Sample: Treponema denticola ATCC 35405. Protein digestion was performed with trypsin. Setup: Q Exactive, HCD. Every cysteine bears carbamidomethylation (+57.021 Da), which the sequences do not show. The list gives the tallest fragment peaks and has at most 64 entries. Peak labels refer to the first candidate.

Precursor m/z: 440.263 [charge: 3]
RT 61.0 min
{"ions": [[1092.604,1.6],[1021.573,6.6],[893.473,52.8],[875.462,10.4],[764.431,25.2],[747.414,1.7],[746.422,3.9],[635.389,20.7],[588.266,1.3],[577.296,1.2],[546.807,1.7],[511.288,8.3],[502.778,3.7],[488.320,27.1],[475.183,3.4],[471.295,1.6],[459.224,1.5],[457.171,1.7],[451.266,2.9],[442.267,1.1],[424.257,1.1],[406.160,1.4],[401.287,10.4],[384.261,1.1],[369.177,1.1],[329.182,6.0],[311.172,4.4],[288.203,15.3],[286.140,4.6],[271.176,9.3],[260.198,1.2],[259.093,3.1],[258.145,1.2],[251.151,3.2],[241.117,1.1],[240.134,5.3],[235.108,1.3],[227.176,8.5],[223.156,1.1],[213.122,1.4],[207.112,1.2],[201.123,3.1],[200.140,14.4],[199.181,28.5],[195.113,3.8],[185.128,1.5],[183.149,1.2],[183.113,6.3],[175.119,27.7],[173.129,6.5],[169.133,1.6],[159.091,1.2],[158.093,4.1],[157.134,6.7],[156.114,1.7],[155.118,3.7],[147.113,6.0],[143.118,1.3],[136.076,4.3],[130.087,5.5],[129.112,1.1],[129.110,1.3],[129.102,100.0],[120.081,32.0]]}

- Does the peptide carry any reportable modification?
  No modifications to list.

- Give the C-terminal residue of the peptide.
  Arginine [R].

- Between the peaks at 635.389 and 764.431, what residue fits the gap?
  The gap comes to 129.042. The residue that fits is glutamate (E), residue mass 129.043.

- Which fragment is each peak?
  y1	175.12
y2	288.20
y3	401.29
y4	488.32
y5	635.39
y6	764.43
y7	893.47
y8	1021.57
y8++	511.29
y9	1092.60
y9++	546.81
b2	227.18
y1-NH3	158.09
y2-NH3	271.18
y3-NH3	384.26
y4-NH3	471.30
y6-H2O	746.42
y7-H2O	875.46
y8-NH3++	502.78
a2	199.18
int(LA-CO)	157.13
int(SI-CO)	173.13
int(SI-H2O)	183.11
int(LA)	185.13
int(AK)	200.14
int(SI)	201.12
int(FS-CO)	207.11
int(FS)	235.11
int(KE-H2O)	240.13
int(KE)	258.15
int(EE)	259.09
int(AKE-H2O)	311.17
int(AKE)	329.18
int(EEF)	406.16
int(LAKE)	442.27
imm. F	120.08
imm. R	129.11

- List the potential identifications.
    LLAKEEFSIIR (0.99)